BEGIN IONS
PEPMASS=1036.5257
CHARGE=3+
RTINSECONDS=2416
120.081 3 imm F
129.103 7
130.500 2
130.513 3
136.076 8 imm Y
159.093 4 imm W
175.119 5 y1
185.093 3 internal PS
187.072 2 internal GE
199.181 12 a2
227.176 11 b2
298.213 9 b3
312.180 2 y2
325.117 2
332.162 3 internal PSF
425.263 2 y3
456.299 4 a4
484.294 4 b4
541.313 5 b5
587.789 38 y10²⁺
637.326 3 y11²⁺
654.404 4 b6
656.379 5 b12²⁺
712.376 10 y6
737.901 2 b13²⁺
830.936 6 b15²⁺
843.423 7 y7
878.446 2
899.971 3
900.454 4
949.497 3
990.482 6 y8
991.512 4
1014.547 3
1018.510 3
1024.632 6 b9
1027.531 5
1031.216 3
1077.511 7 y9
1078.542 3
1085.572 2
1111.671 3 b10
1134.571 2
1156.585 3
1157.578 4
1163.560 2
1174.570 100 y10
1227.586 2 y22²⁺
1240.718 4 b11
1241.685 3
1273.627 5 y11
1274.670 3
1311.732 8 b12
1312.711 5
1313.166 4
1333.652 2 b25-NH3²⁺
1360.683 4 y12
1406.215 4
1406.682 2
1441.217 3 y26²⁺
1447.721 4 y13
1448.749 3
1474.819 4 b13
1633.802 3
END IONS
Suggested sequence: IIAWGIEKISEAYGESSVPSFMGTEIHR
Confidence in the match: 0.99
Calculated mass: 3106.5434 Da | Error: +3.8 ppm | Bond coverage: 21 of 27 | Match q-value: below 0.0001 | Protein match: Damage-control phosphatase ARMT1-like metal-binding domain-containing protein (MMP1253, Q6LXU4) | Observed mass: 3106.555 Da | Stretches of unproven order: E7-I9, G14-E15, G23-E25

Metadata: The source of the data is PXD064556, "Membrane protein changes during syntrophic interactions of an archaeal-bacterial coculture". Species in the dataset: Nitratidesulfovibrio vulgaris str. Hildenborough and Methanococcus maripaludis S2. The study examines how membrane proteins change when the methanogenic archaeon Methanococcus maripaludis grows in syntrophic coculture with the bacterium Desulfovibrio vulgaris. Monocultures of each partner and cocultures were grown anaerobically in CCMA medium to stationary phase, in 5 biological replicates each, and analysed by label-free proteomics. Sample conditions: treatment: monoculture; material: whole cells; medium: CCMA medium, anaerobic, 37 °C; time: stationary phase. Proteins were cut into peptides with trypsin. How were the spectra acquired? On Orbitrap Exploris 480, using HCD.